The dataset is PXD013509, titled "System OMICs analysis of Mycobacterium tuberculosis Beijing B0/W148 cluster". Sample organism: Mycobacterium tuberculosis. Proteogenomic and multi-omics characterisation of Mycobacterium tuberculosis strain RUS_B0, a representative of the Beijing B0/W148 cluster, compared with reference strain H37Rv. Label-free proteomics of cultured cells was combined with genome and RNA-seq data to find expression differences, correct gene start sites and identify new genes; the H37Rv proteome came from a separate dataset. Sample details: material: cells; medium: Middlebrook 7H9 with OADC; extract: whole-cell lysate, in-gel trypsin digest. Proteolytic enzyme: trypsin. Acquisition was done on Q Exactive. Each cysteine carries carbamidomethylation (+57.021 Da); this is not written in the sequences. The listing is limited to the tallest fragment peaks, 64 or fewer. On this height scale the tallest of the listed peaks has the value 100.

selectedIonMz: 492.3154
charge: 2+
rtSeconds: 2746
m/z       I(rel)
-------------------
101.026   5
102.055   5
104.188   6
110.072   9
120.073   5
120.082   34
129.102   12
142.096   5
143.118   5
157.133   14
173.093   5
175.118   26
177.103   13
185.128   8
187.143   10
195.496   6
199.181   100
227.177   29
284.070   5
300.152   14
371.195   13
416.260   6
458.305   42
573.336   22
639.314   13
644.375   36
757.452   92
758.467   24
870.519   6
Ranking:
1. LILADAIVR, firm
Mods: none
Precursor error: -1.3 ppm
Matched intensity: 67%
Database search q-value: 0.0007
Taxon: Mycobacterium tuberculosis
Observed mass: 982.616 Da
Annotated peaks: a2+ = 199.181 | y7+ = 757.452 | y4+ = 458.305 | y6+ = 644.375 | b2+ = 227.177 | y1+ = 175.118 | y5+ = 573.336 | int. LAD = 300.152 | int. LA-CO = 157.133 | int. LA = 185.128